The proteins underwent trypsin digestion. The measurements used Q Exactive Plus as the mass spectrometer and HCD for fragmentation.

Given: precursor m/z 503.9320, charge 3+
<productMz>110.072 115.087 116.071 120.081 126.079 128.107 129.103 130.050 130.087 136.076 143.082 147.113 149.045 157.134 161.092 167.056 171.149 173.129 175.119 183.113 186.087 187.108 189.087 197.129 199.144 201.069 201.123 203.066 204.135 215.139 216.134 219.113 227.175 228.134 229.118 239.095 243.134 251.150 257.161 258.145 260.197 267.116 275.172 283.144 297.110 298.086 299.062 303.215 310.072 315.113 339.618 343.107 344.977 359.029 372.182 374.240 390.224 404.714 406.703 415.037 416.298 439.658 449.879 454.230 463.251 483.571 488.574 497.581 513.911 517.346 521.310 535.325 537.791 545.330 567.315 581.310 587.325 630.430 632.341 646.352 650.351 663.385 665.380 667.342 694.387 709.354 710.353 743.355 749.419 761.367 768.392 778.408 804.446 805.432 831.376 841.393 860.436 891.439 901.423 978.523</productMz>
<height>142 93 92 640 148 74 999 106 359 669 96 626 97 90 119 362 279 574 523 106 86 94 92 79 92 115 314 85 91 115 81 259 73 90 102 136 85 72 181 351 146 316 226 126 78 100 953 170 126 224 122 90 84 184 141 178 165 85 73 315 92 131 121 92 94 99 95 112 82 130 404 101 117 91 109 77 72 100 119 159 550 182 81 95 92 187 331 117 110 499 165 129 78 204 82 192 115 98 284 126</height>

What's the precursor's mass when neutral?
In daltons, 1508.774, from (m/z − 1.00728) × 3.

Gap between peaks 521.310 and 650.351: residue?
With a residue mass of 129.043, glutamate (E) matches the gap of 129.041.

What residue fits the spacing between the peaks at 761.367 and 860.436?
The gap comes to 99.069. The residue that fits is valine (V), residue mass 99.068.

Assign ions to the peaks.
{"120.081": "imm(F)", "129.103": "y1-H2O", "130.087": "y1-NH3", "147.113": "y1", "161.092": "a2", "189.087": "b2", "257.161": "y2-H2O", "258.145": "y2-NH3", "275.172": "y2", "372.182": "b7-H2O++", "374.240": "y3", "521.310": "y4", "632.341": "y5-H2O", "650.351": "y5", "743.355": "b7-H2O", "749.419": "y6", "761.367": "b7", "860.436": "b8"}

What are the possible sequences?
1. STKIESDVEFVQK, 99%
Likely also present: VVSKDPITGFGTTGK/3 at m/z 502.94, with b2 199.144, y2 204.135, y5 463.251, y7 667.342, y8 768.392, y10 978.523